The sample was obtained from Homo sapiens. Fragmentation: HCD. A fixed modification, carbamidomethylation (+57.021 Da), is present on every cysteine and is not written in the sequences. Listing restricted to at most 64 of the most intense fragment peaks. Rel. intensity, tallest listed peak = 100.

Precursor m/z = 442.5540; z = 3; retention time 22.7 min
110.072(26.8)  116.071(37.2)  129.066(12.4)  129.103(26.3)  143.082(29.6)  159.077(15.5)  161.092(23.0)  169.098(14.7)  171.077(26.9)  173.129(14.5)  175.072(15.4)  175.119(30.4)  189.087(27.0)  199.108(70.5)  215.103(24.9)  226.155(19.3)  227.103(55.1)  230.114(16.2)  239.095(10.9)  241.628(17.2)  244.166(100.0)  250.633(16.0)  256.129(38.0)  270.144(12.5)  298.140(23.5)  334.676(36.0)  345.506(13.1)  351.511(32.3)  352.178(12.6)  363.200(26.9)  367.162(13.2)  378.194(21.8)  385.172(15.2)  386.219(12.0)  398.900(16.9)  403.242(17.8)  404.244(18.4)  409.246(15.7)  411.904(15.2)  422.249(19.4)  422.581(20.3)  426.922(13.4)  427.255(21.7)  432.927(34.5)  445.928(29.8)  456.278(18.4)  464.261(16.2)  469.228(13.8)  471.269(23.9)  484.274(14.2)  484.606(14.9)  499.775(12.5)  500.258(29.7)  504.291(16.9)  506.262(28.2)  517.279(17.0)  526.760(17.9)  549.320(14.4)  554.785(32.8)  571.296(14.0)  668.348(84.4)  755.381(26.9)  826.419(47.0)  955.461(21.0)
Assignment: SSVPEASPAHTSR (firm)
Modifications: none
Molecular formula: C54H88N18O21
Theoretical neutral mass: 1324.6371 Da
Error: +2.3 ppm
Cleavages seen: 10 of 12
Species: Homo sapiens
Observed mass: 1324.640 Da
Order not fixed by the main ion series: T11-S12
Explained peaks: y1+ 175.119, y3+ 363.200, y4+ 500.258, y4++ 250.633, y5+ 571.296, y6+ 668.348, y6++ 334.676, y7+ 755.381, y7++ 378.194, y8+ 826.419, y9+ 955.461, y10++ 526.760, y10+++ 351.511, b2+ 175.072, y4-H2O++ 241.628, y9-H2O++ 469.228, b3-H2O+ 256.129, internal-PEA 298.140, internal-PEAS 385.172, H immonium 110.072